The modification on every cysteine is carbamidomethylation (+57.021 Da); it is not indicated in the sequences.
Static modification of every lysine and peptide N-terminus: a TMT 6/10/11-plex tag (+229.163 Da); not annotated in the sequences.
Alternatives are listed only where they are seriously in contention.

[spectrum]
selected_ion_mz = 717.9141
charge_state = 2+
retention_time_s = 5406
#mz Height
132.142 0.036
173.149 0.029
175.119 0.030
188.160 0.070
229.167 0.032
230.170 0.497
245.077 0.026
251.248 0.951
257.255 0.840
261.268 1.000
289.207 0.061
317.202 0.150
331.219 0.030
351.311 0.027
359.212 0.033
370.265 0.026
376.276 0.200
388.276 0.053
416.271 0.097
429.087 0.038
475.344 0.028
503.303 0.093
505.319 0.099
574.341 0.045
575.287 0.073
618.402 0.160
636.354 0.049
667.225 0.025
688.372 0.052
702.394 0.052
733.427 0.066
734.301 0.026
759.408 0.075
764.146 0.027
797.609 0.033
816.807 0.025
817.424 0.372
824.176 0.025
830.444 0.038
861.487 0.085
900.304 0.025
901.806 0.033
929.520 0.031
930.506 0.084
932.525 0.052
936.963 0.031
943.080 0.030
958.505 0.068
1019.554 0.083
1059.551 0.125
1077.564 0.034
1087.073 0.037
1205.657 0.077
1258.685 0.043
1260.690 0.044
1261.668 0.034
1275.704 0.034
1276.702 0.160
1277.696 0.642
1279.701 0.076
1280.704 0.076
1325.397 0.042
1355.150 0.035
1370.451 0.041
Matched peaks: 230.170 intact tag, 289.207 a1+, 317.202 b1+, 376.276 y1+, 388.276 a2+, 416.271 b2+, 503.303 b3+, 505.319 y2+, 574.341 b4+, 618.402 y3+, 702.394 b5+, 733.427 y4+, 817.424 b6+, 861.487 y5+, 930.506 b7+, 932.525 y6+, 1019.554 y7+, 1059.551 b8+
Ranked matches:
1) SVSAQDLEK: 99%
Calculated mass: 1433.8132 Da; Error: +0.3 ppm; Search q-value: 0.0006; Source protein: Spastin/Vps4 C-terminal domain-containing protein (MGAL_10B003032, A0A8B6C7X5); Precursor neutral mass: 1433.814 Da

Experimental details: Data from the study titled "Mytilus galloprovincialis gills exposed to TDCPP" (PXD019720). Organism(s): Mytilus galloprovincialis. Recorded for this sample: run type: fraction series; material: gills; mixed conditions: control, solvent control (acetone) and TDCPP 10 µg/L at 7 and 28 days; extract: high pH reversed-phase peptide fraction; fraction: fraction 3. Digestion: trypsin. The mass spectrometer was LTQ Orbitrap Elite.